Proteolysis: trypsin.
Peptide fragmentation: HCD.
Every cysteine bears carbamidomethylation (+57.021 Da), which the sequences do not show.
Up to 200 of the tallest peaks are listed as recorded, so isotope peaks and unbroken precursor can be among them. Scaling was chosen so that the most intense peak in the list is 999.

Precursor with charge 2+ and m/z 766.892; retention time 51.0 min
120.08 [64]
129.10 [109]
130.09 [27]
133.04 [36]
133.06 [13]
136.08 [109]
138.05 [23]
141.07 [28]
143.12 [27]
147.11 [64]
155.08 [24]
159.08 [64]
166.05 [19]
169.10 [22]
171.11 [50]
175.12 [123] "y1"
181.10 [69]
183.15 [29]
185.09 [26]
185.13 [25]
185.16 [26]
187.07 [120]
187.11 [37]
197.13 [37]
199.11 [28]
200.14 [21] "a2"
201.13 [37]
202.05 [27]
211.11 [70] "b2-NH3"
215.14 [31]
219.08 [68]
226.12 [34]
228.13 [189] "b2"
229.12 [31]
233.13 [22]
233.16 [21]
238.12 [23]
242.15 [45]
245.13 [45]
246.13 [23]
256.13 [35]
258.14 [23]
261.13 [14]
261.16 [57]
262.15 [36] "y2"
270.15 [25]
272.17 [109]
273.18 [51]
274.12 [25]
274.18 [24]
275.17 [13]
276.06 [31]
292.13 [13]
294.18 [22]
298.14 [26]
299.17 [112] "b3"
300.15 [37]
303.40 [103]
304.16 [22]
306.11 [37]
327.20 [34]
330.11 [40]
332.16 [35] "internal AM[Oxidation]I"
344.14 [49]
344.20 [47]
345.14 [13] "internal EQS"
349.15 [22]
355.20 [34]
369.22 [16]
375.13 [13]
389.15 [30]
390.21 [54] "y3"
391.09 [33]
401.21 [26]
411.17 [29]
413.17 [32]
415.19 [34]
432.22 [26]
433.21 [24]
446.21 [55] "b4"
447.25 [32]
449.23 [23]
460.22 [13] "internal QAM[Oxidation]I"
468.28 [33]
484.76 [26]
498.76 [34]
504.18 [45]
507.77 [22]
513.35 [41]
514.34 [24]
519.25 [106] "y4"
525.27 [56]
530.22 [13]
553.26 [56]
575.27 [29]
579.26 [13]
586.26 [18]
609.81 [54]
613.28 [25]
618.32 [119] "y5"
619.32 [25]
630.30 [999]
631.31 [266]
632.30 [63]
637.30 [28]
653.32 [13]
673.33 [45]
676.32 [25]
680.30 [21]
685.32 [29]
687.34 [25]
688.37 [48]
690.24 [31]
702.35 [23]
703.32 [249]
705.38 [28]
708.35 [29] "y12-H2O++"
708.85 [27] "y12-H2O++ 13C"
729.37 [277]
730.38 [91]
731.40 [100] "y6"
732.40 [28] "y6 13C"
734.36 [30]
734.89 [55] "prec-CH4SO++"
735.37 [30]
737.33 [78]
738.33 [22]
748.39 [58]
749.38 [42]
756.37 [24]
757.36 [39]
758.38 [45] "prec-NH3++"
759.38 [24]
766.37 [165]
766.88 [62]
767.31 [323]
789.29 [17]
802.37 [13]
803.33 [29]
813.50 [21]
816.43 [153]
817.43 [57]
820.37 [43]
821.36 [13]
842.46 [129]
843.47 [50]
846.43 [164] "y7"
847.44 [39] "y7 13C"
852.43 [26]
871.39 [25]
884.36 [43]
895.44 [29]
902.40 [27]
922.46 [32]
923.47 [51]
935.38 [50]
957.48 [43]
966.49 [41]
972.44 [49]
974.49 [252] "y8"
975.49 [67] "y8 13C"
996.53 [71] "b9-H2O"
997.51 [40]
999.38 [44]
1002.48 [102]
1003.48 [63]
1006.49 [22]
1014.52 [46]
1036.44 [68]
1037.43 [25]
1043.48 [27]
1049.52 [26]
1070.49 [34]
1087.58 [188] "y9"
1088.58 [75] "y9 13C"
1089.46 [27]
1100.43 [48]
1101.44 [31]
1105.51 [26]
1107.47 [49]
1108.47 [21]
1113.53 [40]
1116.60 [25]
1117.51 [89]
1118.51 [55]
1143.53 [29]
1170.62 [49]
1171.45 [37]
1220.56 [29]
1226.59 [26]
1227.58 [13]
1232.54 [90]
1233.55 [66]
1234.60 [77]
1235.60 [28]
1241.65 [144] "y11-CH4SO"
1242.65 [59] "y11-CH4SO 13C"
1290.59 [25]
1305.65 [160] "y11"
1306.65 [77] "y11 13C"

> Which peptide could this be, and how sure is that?
VQAM[Oxidation]IQDIVEQSR
Probability: 99%
Further peaks fit a co-eluting peptide: GELDDCIVPCTPR/2 at m/z 766.35, with b2 187.07, y2 272.17, b3 300.15, y5 630.30, b6 690.24, y6 729.37, y7 842.46, b8 902.40, y8 1002.48, y9 1117.51, y10 1232.54